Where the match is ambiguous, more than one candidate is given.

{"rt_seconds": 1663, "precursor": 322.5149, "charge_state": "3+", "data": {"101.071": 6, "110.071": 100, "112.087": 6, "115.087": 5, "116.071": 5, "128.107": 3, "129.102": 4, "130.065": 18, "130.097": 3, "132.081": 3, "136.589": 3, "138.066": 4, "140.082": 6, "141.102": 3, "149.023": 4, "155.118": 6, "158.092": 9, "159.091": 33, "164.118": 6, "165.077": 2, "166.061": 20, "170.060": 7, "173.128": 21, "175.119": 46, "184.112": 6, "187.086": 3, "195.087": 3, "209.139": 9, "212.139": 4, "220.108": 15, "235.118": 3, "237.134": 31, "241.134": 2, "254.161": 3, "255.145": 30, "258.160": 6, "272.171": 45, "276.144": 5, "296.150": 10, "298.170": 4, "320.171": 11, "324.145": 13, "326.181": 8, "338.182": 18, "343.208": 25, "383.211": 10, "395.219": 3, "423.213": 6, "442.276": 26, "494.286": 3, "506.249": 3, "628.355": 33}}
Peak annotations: 175.119 -> y1 +R | 272.171 -> y2 +P | 136.589 -> y2^2 | 343.208 -> y3 +A | 442.276 -> y4 +V | 628.355 -> y5 +W | 383.211 -> y6^2 +H | 338.182 -> b3 +TVH | 158.092 -> y1-17 | 254.161 -> y2-18 | 255.145 -> y2-17 | 326.181 -> y3-17 | 320.171 -> b3-18 | 506.249 -> b4-18 | 173.128 -> a2 | 209.139 -> internal VH-28 | 237.134 -> internal VH | 296.150 -> internal HW-28 | 324.145 -> internal HW | 423.213 -> internal VHW | 110.071 -> immonium H | 112.087 -> immonium R-17 | 159.091 -> immonium W
Sequence: TVHWVAPR (firm)
Mods: none | Formula: C45H68N14O10 | Monoisotopic mass: 964.5243 Da | Backbone bonds with an ion: 6 of 7 | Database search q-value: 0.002 | Source protein: Fibronectin (Fn1, P11276) | Location: 1465-1472 | Observed mass: 964.523 Da | Order not shown by the fragments: T1-V2

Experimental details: The analysed material came from Mus musculus. The sample: strain: CD1; material: plasma; extract: heparin-bound fraction; health: normal pancreas. The protease used was trypsin. The instrument in this experiment was Q Exactive.